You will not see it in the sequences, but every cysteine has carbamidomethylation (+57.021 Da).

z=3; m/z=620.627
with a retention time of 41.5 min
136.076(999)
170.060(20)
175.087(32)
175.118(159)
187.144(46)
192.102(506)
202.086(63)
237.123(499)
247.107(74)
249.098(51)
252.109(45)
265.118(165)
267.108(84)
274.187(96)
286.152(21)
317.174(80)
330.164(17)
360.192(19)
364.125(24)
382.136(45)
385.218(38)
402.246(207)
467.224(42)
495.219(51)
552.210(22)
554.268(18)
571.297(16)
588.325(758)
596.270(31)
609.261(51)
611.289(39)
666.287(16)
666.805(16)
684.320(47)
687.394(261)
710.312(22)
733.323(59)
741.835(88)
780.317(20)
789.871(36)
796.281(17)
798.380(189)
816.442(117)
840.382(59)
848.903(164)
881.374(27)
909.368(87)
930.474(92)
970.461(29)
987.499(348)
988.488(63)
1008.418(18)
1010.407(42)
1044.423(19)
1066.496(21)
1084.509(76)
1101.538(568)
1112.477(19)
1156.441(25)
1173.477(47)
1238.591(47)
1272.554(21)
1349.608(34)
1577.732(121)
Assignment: YTLDEHNGNEVWQVR
P(correct): 99%
Molecular formula: C81H118N24O27 | Calculated mass: 1858.8598 Da | Protein: CTLH domain-containing protein (SMACR_04484, A0A8S9A2Z3) | Position in protein: 473-487 | Organism: Sordaria macrospora | Measured neutral mass: 1858.859 Da
Peak identities: 175.118 -> y(1), 274.187 -> y(2), 402.246 -> y(3), 588.325 -> y(4), 687.394 -> y(5), 816.442 -> y(6), 930.474 -> y(7), 987.499 -> y(8), 1101.538 -> y(9), 1238.591 -> y(10), 684.320 -> y(11)++, 741.835 -> y(12)++, 798.380 -> y(13)++, 848.903 -> y(14)++, 265.118 -> b(2), 1044.423 -> b(9), 1173.477 -> b(10), 1272.554 -> b(11), 385.218 -> y(3)-NH3, 571.297 -> y(4)-NH3, 286.152 -> y(4)-NH3++, 970.461 -> y(8)-NH3, 1084.509 -> y(9)-NH3, 611.289 -> y(10)-NH3++, 733.323 -> y(12)-NH3++, 1577.732 -> y(13)-H2O, 789.871 -> y(13)-NH3++, 840.382 -> y(14)-NH3++, 247.107 -> b(2)-H2O, 360.192 -> b(3)-H2O, 1156.441 -> b(10)-NH3, 237.123 -> a(2), 249.098 -> int EH-H2O, 252.109 -> int HN, 267.108 -> int EH, 330.164 -> int TLD, 364.125 -> int DEH-H2O, 382.136 -> int DEH, 495.219 -> int LDEH, 136.076 -> imm Y

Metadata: Sample origin: Sordaria macrospora. Recorded for this sample: strain: R19027 (wild type); genotype: wild type; genome: PRJNA391581; material: mycelium; time: 7 days; medium: BMM liquid medium; method: trypsin digestion, pH 8. Proteins were subjected to digestion with trypsin.